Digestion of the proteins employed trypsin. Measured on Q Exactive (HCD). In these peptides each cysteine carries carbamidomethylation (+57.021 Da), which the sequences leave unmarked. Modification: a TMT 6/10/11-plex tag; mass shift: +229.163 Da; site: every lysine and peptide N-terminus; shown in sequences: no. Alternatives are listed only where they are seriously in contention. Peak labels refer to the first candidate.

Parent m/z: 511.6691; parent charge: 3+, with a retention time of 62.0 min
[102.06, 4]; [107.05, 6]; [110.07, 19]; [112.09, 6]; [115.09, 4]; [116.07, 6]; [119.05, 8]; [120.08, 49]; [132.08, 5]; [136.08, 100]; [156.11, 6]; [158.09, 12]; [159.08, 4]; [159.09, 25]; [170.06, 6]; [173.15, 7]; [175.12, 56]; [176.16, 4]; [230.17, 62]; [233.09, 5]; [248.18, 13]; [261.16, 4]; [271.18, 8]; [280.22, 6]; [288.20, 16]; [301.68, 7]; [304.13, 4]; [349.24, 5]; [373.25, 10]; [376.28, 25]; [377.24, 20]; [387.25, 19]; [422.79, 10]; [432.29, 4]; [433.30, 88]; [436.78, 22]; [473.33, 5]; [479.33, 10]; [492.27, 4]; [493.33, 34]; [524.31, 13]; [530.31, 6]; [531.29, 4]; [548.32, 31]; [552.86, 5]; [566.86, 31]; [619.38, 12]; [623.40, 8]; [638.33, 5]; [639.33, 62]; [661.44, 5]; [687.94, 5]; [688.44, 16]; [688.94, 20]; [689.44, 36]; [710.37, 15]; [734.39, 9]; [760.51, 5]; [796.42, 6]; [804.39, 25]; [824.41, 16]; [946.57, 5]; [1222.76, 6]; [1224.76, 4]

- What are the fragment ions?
  175.12: y1+
288.20: y2+
661.44: y5+
760.51: y6+
946.57: y8+
387.25: b3++
436.78: b4++
493.33: b5++
566.86: b6++
623.40: b7++
158.09: y1-NH3+
271.18: y2-NH3+
102.06: Imm-E
112.09: Imm-R-NH3
120.08: Imm-F
230.17: cleaved tag

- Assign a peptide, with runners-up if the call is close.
  1) KGEVIFLLR	secure

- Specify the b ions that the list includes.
  b3, b4, b5, b6 and b7.